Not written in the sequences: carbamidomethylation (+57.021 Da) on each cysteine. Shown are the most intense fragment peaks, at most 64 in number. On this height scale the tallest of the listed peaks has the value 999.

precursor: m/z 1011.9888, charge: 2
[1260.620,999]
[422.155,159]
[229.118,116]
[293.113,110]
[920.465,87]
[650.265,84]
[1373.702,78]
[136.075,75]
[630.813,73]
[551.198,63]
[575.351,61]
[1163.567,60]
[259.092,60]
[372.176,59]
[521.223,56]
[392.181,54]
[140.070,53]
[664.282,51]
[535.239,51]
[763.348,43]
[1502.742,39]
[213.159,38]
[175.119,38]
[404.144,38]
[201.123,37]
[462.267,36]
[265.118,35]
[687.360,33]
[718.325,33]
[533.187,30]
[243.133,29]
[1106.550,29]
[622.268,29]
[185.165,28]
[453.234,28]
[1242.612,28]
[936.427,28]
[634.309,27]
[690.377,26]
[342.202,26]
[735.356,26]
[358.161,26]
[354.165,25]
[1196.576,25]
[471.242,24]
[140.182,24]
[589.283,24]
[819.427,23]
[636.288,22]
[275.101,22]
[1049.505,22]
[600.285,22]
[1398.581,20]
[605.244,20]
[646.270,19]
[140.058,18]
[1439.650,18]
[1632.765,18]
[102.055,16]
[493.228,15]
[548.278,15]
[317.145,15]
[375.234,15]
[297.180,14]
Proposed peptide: VEYEELPGWTEDISSIR
Match confidence: 99%
PTMs: none; Chemical formula: C90H135N21O32; Theoretical neutral mass: 2021.9582 Da; Cleavages seen: 14 of 16
Annotated peaks: [(1260.62, "y11"), (422.16, "int EYE"), (229.12, "b2"), (293.11, "int EY"), (920.47, "y8"), (650.27, "b5"), (1373.70, "y12"), (136.08, "immonium Y"), (630.81, "y11 2+"), (551.20, "int EYEE"), (575.35, "y5"), (1163.57, "y10"), (259.09, "int EE"), (372.18, "int EEL"), (521.22, "b4"), (392.18, "b3"), (535.24, "int YEEL"), (763.35, "b6"), (1502.74, "y13"), (175.12, "y1"), (404.14, "int EYE-H2O"), (201.12, "a2"), (462.27, "y4"), (265.12, "int EY-CO"), (687.36, "y12 2+"), (243.13, "int EL"), (1106.55, "y9"), (622.27, "a5"), (1242.61, "y11-H2O"), (690.38, "y6"), (735.36, "a6"), (358.16, "int EDI"), (354.17, "int EEL-H2O"), (819.43, "y7"), (275.10, "int EY-H2O"), (102.06, "immonium E"), (493.23, "a4"), (375.23, "y3")]

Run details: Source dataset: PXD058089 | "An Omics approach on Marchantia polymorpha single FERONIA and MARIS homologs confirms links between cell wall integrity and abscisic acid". Organism of origin: Marchantia polymorpha. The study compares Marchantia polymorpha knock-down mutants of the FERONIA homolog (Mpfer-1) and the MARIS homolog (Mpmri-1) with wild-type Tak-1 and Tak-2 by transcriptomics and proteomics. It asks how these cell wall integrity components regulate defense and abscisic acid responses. The sample: run type: fraction series; material: thallus with rhizoids; pooled conditions: Tak-1, Tak-2, Mpfer-1, Mpmri-1; extract: strong cation exchange fractionation; fraction: SCX fraction 5. Digestion: trypsin. Which instrument and fragmentation? Q Exactive Plus and HCD.